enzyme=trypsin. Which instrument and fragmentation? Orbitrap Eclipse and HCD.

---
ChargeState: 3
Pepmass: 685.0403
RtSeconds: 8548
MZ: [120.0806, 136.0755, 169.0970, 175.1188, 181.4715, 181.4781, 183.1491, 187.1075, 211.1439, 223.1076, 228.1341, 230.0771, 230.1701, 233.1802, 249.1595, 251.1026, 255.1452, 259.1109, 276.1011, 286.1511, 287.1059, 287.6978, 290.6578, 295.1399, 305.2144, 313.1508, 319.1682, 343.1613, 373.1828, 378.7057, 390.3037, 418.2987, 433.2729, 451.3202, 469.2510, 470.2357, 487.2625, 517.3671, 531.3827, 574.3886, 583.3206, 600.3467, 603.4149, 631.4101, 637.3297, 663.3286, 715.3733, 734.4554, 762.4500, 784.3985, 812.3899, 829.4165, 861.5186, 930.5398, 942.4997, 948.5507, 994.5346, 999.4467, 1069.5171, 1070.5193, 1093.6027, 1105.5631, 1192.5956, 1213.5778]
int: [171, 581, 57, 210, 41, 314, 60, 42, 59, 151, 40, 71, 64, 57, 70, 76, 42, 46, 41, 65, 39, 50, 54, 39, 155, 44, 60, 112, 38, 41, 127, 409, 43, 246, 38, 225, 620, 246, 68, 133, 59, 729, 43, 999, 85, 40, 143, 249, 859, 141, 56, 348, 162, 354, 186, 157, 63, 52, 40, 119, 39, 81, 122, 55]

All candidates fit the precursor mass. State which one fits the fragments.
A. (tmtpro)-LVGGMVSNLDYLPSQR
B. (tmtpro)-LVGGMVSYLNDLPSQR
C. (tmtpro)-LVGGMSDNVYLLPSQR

B
Ion types: b and y; matched: 12 for A, 15 for B and 8 for C.

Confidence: 0.99
Peaks accounted for:
y1 175.1188
y4 487.2625
y5 600.3467
y6 715.3733
y7 829.4165
y8 942.4997
y9 1105.5631
y10 1192.5956
b1 418.2987
b2 517.3671
b3 574.3886
b4 631.4101
b5 762.4500
b6 861.5186
b7 948.5507
y2-NH3 286.1511
y3-NH3 373.1828
y4-H2O 469.2510
y4-NH3 470.2357
y5-NH3 583.3206
y7-NH3 812.3899
y11-H2O²⁺ 637.3297
b7-H2O 930.5398
b8-H2O 1093.6027
a1 390.3037
a4 603.4149
a5 734.4554
internal-VS-H2O 169.0970
internal-LP-CO 183.1491
internal-VS 187.1075
internal-LP 211.1439
internal-SY-CO 223.1076
internal-LN 228.1341
internal-ND 230.0771
internal-SY 251.1026
internal-PSQ-H2O 295.1399
internal-PSQ 313.1508
internal-LND 343.1613
immonium Y 136.0755
whole tag 305.2144